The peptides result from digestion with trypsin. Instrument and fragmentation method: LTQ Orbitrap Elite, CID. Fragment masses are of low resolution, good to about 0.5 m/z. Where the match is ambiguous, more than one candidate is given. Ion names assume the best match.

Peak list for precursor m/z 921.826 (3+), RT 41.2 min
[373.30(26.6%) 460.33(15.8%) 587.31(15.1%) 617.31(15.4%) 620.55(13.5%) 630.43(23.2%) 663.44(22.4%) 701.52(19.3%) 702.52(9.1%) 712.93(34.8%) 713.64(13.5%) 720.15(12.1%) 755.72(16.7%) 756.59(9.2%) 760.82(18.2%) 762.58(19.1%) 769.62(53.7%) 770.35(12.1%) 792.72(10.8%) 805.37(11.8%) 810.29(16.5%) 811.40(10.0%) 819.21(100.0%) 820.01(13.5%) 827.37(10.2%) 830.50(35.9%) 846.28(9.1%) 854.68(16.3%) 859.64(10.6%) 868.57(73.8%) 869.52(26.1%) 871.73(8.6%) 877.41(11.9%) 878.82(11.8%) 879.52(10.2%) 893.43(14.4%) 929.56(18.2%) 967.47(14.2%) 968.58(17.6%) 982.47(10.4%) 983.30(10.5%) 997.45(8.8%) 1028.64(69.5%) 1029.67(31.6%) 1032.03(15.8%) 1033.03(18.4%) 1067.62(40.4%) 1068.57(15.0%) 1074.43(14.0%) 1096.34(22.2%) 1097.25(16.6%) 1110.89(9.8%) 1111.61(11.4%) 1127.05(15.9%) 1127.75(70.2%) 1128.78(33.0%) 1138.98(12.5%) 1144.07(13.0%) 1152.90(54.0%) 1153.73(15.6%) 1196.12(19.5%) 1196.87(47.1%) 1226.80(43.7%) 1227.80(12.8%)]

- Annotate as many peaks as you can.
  [(373.30, "y3"), (460.33, "y4"), (630.43, "y6"), (701.52, "y7"), (830.50, "y8"), (929.56, "y9"), (1028.64, "y10"), (1127.75, "y11"), (1226.80, "y12"), (1074.43, "y21 2+"), (617.31, "b6"), (620.55, "b12 2+"), (712.93, "b14 2+"), (769.62, "b15 2+"), (819.21, "b16 2+"), (868.57, "b17 2+"), (1032.03, "b20 2+"), (1067.62, "b21 2+"), (1096.34, "b22 2+"), (1152.90, "b23 2+"), (1196.12, "b24 2+"), (859.64, "b17-H2O 2+"), (702.52, "y7 13C"), (1029.67, "y10 13C"), (1128.78, "y11 13C"), (1227.80, "y12 13C")]

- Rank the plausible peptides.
  PDVPHAPLAPDEGQLVVVVEAGLSPEK 0.99

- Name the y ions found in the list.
  y3, y4, y6, y7, y8, y9, y10, y11, y12 and y21.

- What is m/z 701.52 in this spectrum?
  That peak, m/z 701.52, is y7: the last 7 residues (AGLSPEK), charge 1+.